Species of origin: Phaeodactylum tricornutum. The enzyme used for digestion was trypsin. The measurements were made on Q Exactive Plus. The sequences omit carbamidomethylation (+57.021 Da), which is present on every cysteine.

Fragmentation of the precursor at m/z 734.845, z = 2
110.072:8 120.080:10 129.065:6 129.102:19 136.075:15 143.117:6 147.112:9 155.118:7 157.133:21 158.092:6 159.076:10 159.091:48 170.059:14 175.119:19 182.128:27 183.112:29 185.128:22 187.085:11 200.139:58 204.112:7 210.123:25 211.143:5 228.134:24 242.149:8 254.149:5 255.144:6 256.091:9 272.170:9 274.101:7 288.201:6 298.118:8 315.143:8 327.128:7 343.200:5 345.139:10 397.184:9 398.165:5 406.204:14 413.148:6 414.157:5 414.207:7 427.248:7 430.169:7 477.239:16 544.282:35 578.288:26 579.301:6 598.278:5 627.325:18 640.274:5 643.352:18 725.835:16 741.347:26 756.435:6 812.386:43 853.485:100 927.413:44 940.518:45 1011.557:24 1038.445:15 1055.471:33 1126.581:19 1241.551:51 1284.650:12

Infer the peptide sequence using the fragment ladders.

The neutral mass of the precursor (m/z 734.845, 2+) is 1467.675 Da.

In the y series, reading runs from the C-terminus and begins at water plus a proton (19.018):
y1 175.119: +156.101 = R
y? 406.204: +231.085 = a gap that could be A + C(+57.02)
y? 477.239: +71.035 = A
y? 578.288: +101.049 = T
y? 741.347: +163.059 = Y
y? 812.386: +71.039 = A
y? 927.413: +115.027 = D
y? 1055.471: +128.058 = Q
y? 1241.551: +186.080 = W
Beyond the last y ion, up to the whole peptide (MH+): 227.13 = a gap that could be A + R, or L/I + N, or Q + V

From the N-terminus, the b series, with one proton (1.007) as its origin:
b2 228.134: +227.127 = a gap that could be A + R, or L/I + N, or Q + V
b3 414.207: +186.073 = W

Putting the steps together: [227.127]WQDAYTA[231.085]R. This is not a full sequence.

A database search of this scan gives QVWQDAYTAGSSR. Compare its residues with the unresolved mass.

227.127 = QV (calculated 227.127)
231.085 = GSS (calculated 231.086)
Peptide mass: 1467.674 Da (calculated).

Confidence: very high, 99%
Fragment annotation: 200.139 a2, 1241.551 y11, 159.091 Imm-W, 927.413 y9, 812.386 y8, 1055.471 y10, 741.347 y7, 578.288 y6, 210.123 b2-H2O, 228.134 b2, 175.119 y1, 477.239 y5, 725.835 precursor-H2O^2+, 136.075 Imm-Y, 1038.445 y10-NH3, 406.204 y4, 397.184 b3-NH3, 315.143 int WQ, 430.169 int WQD, 414.207 b3, 158.092 y1-NH3, 129.065 int AG, 640.274 b5-NH3